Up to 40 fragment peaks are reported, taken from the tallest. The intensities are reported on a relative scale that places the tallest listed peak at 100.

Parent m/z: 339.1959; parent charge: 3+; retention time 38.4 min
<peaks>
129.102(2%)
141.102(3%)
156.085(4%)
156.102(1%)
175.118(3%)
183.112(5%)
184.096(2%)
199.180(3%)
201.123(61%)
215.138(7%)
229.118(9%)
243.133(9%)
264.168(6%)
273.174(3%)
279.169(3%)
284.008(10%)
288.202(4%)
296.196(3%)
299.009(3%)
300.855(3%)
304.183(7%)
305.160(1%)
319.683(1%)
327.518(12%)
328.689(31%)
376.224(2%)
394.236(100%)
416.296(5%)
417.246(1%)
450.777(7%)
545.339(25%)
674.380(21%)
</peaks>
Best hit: DLIEEKLR
Confidence: 0.99
Mods: none; Elemental formula: C44H78N12O15; Calculated monoisotopic mass: 1014.5710 Da; Matched intensity: 82%; From protein: 4'-phosphopantetheine phosphatase (PANK4, Q9NVE7); Position in protein: 132-139; Species: Homo sapiens; Order taken from the database: none
Peaks accounted for:
<peaks>
129.102(2%) [?]
141.102(3%) [?]
156.085(4%) [?]
156.102(1%) [?]
175.118(3%) [y_1]
183.112(5%) [?]
184.096(2%) [?]
199.180(3%) [?]
201.123(61%) [a_2]
215.138(7%) [internal-IE-CO]
229.118(9%) [b_2]
243.133(9%) [internal-IE]
264.168(6%) [y_4-H2O 2+]
273.174(3%) [y_4 2+]
279.169(3%) [?]
284.008(10%) [?]
288.202(4%) [y_2]
296.196(3%) [?]
299.009(3%) [?]
300.855(3%) [y_7 3+]
304.183(7%) [?]
305.160(1%) [?]
319.683(1%) [?]
327.518(12%) [?]
328.689(31%) [y_5-H2O 2+]
376.224(2%) [?]
394.236(100%) [y_6 2+]
416.296(5%) [y_3]
417.246(1%) [?]
450.777(7%) [y_7 2+]
545.339(25%) [y_4]
674.380(21%) [y_5]
</peaks>

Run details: This one is from Homo sapiens. The sample was digested using trypsin. Fragmented by HCD.